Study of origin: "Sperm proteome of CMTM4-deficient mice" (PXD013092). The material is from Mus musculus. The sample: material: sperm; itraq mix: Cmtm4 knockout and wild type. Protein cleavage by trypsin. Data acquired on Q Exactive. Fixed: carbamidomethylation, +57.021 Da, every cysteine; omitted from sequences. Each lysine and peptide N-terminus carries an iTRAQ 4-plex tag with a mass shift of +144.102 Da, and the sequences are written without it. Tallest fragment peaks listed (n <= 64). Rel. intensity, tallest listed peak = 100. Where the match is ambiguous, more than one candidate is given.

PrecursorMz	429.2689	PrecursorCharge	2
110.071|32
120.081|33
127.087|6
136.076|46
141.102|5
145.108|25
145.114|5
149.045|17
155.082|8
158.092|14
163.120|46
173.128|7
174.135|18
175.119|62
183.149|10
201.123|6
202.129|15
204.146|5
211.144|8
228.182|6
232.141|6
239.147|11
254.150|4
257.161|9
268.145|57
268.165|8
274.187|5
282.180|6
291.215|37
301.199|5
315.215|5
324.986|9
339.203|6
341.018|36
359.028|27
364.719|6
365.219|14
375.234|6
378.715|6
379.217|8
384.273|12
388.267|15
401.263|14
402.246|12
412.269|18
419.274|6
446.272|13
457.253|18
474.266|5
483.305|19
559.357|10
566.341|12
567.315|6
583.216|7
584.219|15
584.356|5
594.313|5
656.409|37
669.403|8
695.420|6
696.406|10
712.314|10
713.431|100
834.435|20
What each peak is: 175.119 [y1 +R], 274.187 [y2 +V], 375.234 [y3 +T], 446.272 [y4 +A], 559.357 [y5 +L], 656.409 [y6 +P], 202.129 [b1 +G], 412.269 [b3 +PL], 483.305 [b4 +A], 584.356 [b5 +T], 158.092 [y1-NH3], 257.161 [y2-NH3], 566.341 [b5-H2O], 174.135 [a1], 384.273 [a3], 282.180 [int(PLA)], 145.108 [whole tag]
Top candidate: GPLATVR
How sure: very high, 99%
Alternative assignments: -
Mods: only the fixed ones
Matched intensity: 28%
Protein match: B box and SPRY domain-containing protein (Bspry, Q80YW5)
Species: Mus musculus
Residues the ladder does not order: none